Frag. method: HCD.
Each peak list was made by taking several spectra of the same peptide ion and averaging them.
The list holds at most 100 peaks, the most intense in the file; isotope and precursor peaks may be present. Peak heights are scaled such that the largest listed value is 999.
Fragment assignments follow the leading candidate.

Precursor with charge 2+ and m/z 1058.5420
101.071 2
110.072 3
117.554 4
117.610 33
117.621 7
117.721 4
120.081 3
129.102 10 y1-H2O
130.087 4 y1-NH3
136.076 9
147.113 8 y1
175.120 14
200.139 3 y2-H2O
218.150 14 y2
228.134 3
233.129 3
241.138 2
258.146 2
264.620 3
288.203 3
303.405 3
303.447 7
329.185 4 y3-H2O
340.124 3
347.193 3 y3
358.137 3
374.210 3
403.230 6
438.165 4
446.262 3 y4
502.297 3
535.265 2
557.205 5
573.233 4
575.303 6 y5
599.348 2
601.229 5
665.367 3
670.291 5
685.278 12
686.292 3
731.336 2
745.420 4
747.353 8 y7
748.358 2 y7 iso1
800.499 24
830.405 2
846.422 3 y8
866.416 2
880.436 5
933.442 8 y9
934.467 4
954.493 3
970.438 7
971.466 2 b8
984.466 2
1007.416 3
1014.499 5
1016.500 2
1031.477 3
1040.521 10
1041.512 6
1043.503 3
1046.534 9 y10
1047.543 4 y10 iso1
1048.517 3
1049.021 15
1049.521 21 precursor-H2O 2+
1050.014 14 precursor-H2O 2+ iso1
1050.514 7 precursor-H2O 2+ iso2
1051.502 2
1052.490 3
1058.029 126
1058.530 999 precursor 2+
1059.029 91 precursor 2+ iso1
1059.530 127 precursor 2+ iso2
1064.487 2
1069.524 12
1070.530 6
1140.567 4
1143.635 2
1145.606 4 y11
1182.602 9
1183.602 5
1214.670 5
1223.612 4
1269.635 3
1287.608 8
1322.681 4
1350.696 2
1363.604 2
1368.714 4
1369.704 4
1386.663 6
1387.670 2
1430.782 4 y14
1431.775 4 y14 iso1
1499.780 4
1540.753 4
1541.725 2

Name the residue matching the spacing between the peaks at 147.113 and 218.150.
The difference is 71.037, which corresponds to alanine (A), residue mass 71.037.

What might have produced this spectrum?
[Propionamide]-DRVEDATLVLSVGDEVEAK (high, 99%)

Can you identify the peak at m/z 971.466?
The identity of the m/z 971.466 peak is b8: the first 8 residues (DRVEDATL), charge 1+.

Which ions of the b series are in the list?
b8.

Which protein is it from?
Small ribosomal subunit protein bS1 (rpsA, P0AG67), residues 486 to 504.